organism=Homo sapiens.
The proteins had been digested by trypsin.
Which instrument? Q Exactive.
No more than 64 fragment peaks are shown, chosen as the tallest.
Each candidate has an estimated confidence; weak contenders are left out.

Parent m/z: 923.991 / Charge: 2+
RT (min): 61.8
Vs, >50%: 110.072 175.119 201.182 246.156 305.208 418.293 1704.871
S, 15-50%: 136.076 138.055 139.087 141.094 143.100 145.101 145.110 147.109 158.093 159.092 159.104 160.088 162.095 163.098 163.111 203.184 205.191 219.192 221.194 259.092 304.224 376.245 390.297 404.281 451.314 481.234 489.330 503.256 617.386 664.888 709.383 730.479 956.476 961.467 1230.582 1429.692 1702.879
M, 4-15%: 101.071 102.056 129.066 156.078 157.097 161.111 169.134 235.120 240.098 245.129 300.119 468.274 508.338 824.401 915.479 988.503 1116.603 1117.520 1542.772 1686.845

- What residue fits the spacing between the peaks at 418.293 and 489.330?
  With a residue mass of 71.037, alanine (A) matches the gap of 71.037.

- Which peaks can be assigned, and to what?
  - 175.12: y1
- 246.16: y2
- 503.26: y4
- 1117.52: y9
- 1230.58: y10
- 1429.69: y12
- 418.29: b1
- 489.33: b2
- 617.39: b3
- 730.48: b4
- 1116.60: b7
- 158.09: y1-NH3
- 390.30: a1
- 915.48: precursor-NH3 2+
- 101.07: imm(Q)
- 102.06: imm(E)

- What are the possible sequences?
  - [iTRAQ8plex]-IAQLEEQVEQEAR	near certain

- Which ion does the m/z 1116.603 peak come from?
  Ion b7 is the peak at m/z 1116.603: the first 7 residues (IAQLEEQ), charge 1+.

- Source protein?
  Myosin-11 (MYH11, P35749), residues 1823 to 1835.

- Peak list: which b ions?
  b1, b2, b3, b4 and b7.

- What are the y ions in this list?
  y1, y2, y4, y9, y10 and y12.